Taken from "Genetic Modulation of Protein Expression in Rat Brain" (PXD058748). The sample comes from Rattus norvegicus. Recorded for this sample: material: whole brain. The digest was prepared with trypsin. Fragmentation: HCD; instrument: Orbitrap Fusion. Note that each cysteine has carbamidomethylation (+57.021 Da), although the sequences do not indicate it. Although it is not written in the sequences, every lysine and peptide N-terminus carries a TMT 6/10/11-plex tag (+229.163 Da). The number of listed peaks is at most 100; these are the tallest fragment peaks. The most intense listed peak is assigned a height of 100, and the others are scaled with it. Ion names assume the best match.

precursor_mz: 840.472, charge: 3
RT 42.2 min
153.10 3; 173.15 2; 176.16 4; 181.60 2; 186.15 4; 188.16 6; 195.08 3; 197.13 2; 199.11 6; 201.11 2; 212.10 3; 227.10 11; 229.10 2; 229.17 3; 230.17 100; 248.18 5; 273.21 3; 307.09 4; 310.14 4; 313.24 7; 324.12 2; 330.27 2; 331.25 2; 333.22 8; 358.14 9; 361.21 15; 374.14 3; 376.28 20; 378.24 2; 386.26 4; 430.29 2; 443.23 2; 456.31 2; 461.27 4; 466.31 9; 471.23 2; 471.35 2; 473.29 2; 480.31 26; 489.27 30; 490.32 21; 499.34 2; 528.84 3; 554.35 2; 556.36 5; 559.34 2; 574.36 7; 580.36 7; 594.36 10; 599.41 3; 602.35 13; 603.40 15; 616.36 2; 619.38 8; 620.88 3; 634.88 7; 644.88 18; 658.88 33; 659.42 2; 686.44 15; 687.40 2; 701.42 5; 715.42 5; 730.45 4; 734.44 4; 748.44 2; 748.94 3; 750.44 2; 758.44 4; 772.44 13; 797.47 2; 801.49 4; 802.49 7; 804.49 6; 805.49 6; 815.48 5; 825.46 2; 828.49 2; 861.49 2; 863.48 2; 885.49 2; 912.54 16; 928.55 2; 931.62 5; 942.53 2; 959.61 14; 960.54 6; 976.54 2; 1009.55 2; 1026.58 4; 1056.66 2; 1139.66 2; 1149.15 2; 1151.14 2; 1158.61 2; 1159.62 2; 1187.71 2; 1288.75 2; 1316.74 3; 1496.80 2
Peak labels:
m/z 376.28: y_1
m/z 490.32: y_2
m/z 603.40: y_3
m/z 750.44: y_4
m/z 976.54: y_6
m/z 361.21: b_1
m/z 489.27: b_2
m/z 602.35: b_3
m/z 959.61: b_4
m/z 480.31: b_4^2
m/z 1056.66: b_5
m/z 528.84: b_5^2
m/z 1187.71: b_6
m/z 594.36: b_6^2
m/z 1316.74: b_7
m/z 658.88: b_7^2
m/z 715.42: b_8^2
m/z 772.44: b_9^2
m/z 885.49: b_11^2
m/z 473.29: y_2-NH3
m/z 686.44: y_4-CH4SO
m/z 815.48: y_5-CH4SO
m/z 912.54: y_6-CH4SO
m/z 1026.58: y_7-CH4SO
m/z 1139.66: y_8-CH4SO
m/z 1496.80: y_11-CH4SO
m/z 333.22: a_1
m/z 461.27: a_2
m/z 574.36: a_3
m/z 931.62: a_4
m/z 1288.75: a_7
m/z 358.14: int. PME
m/z 374.14: int. PEM(+15.99)
m/z 471.23: int. PMEI
m/z 599.41: int. QLK
m/z 230.17: intact tag
Leading candidate: MQLKPMEINPEM(+15.99)LNK (99%)
Mods: oxidation on M12; Monoisotopic mass: 2518.3930 Da; Cleavages seen: 13 of 14; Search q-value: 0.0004; Protein match: Ubiquitin carboxyl-terminal hydrolase isozyme L1 (Uchl1, Q00981); Location: 1-15; Organism: Rattus norvegicus; Order not fixed by the main ion series: P10-E11